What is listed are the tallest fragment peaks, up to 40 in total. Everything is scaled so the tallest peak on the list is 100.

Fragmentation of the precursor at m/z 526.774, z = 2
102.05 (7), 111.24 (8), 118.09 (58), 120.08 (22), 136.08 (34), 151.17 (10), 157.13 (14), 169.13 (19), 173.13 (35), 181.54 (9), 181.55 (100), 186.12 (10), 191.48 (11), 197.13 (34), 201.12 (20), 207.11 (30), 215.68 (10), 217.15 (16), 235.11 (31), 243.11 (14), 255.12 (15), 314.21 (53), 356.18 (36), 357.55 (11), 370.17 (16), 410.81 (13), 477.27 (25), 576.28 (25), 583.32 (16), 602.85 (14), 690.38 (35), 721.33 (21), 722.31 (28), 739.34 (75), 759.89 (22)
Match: SFVQNYPVV (prob. 99%)
PTMs: none
Monoisotopic mass: 1051.5338 Da
Share of listed intensity explained: 54%
Cleavages seen: 5 of 8
Measured neutral mass: 1051.533 Da
Cleavage: one end was not made by the enzyme
Identified fragments: y1 at 118.09, imm(F) at 120.08, imm(Y) at 136.08, PV-CO internal at 169.13, PV internal at 197.13, a2 at 207.11, y2 at 217.15, b2 at 235.11, QN internal at 243.11, y3 at 314.21, y4 at 477.27, b5 at 576.28, b6-H2O at 721.33, b6-NH3 at 722.31, b6 at 739.34

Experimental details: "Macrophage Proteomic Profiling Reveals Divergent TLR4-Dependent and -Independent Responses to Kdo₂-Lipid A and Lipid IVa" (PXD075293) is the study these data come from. Source organism: Mus musculus. Conditions of this sample: strain: immortalized bone-marrow-derived macrophages (iBMDM); material: cells; genotype: AOAH knockout; treatment: Pam3CSK4 priming then transfected Kdo2-lipid A (double stimulation); time: 6 h priming then 24 h transfection. Enzyme used for proteolysis: trypsin. Setup: LTQ Orbitrap Elite, HCD.